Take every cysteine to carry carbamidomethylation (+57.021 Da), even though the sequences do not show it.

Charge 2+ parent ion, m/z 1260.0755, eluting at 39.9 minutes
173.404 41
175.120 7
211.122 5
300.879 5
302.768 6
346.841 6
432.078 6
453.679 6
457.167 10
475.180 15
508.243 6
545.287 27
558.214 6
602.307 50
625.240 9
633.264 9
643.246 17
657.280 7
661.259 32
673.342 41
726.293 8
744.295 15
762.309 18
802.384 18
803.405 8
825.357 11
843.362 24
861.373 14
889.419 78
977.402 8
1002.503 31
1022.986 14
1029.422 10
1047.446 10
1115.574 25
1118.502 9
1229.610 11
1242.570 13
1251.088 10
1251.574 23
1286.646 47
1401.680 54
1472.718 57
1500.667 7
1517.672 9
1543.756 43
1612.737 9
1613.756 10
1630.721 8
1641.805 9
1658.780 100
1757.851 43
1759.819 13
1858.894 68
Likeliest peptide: GSSGDAWTVDAADGNLLSEAGPSWR [very strong, 99%]
Molecular formula: C107H159N31O40
Error: +0.2 ppm
Matched intensity: 82%
Backbone bonds with an ion: 16 of 24
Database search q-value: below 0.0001
Species: Ferrimicrobium acidiphilum
Precursor neutral mass: 2518.136 Da
Residues the ladder does not order: G1-A6, G14-N15, P22-W24
Matched peaks:
173.404 41 none
175.120 7 y1
211.122 5 none
300.879 5 none
302.768 6 none
346.841 6 none
432.078 6 none
453.679 6 none
457.167 10 b6-H2O
475.180 15 b6
508.243 6 none
545.287 27 y4
558.214 6 none
602.307 50 y5
625.240 9 none
633.264 9 a7
643.246 17 b7-H2O
657.280 7 none
661.259 32 b7
673.342 41 y6
726.293 8 none
744.295 15 b8-H2O
762.309 18 b8
802.384 18 y7
803.405 8 none
825.357 11 none
843.362 24 b9-H2O
861.373 14 b9
889.419 78 y8
977.402 8 none
1002.503 31 y9
1022.986 14 y19++
1029.422 10 b11-H2O
1047.446 10 b11
1115.574 25 y10
1118.502 9 none
1229.610 11 none
1242.570 13 none
1251.088 10 prec-H2O++
1251.574 23 prec-NH3++
1286.646 47 y12
1401.680 54 y13
1472.718 57 y14
1500.667 7 none
1517.672 9 b16
1543.756 43 y15
1612.737 9 b17-H2O
1613.756 10 none
1630.721 8 b17
1641.805 9 none
1658.780 100 y16
1757.851 43 y17
1759.819 13 none
1858.894 68 y18

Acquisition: The biological material was derived from Ferrimicrobium acidiphilum DSM 19497. The sample: strain: DSM 19497; material: cells. Digest: trypsin. Instrument: Orbitrap Fusion (fragmentation by HCD).